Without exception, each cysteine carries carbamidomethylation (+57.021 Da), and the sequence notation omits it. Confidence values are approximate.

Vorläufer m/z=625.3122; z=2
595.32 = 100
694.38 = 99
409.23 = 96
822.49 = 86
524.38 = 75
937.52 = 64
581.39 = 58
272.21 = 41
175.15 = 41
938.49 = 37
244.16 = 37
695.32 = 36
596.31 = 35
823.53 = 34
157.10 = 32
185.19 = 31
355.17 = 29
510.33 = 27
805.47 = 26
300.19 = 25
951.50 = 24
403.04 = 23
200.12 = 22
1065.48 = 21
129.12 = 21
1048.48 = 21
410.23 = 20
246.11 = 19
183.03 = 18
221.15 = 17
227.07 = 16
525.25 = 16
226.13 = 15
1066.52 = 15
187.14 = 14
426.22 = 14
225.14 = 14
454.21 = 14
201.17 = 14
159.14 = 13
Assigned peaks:
595.32,y5
694.38,y6
409.23,y3
822.49,y7
524.38,y4
937.52,y8
175.15,y1
938.49,y8 M+1
695.32,y6 M+1
596.31,y5 M+1
823.53,y7 M+1
157.10,a2 or y1-18
185.19,b2
805.47,y7-17
1065.48,y9
1048.48,y9-17
246.11,y2
525.25,y4 M+1
1066.52,y9 M+1
Ranked matches:
#1 LAQDQVADYAR (confidence 0.99)
PTMs: none; Intensity explained: 65%; Bond coverage: 9 of 10; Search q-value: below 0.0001; From protein: Methionine synthase (metH, A0QZX6); Position in protein: 1213-1223; Protein's organism: Mycolicibacterium smegmatis; Measured neutral mass: 1248.610 Da

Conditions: The sample analysed here came from Mycolicibacterium smegmatis. Sample conditions: material: whole cells; medium: Middlebrook 7H9; time: mid-exponential phase (OD600 0.8); genotype: nagA deletion mutant. The proteins were cleaved with trypsin. The data come from Orbitrap Fusion. Fragment tolerance: 0.5 m/z.